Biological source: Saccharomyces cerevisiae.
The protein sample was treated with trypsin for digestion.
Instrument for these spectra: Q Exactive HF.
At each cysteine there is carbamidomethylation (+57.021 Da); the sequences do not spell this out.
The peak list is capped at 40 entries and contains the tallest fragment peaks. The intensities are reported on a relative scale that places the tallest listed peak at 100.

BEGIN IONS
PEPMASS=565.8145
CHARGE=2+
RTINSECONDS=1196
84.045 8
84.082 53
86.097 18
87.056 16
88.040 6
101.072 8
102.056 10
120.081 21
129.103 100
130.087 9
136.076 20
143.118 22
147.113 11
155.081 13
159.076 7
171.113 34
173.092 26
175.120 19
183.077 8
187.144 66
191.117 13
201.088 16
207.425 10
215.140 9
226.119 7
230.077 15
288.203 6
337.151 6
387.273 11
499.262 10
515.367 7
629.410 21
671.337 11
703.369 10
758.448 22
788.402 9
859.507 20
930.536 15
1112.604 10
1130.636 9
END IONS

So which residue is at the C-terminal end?
That is arginine (R).

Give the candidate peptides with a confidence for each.
EAATENKVLR [99%]

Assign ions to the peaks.
m/z 84.045: immonium E-18
m/z 84.082: immonium K-17
m/z 86.097: immonium L/I
m/z 87.056: immonium N
m/z 102.056: a1
m/z 173.092: a2
m/z 175.120: y1
m/z 183.077: b2-18
m/z 201.088: b2
m/z 288.203: y2
m/z 387.273: y3
m/z 515.367: y4
m/z 629.410: y5
m/z 758.448: y6
m/z 859.507: y7
m/z 930.536: y8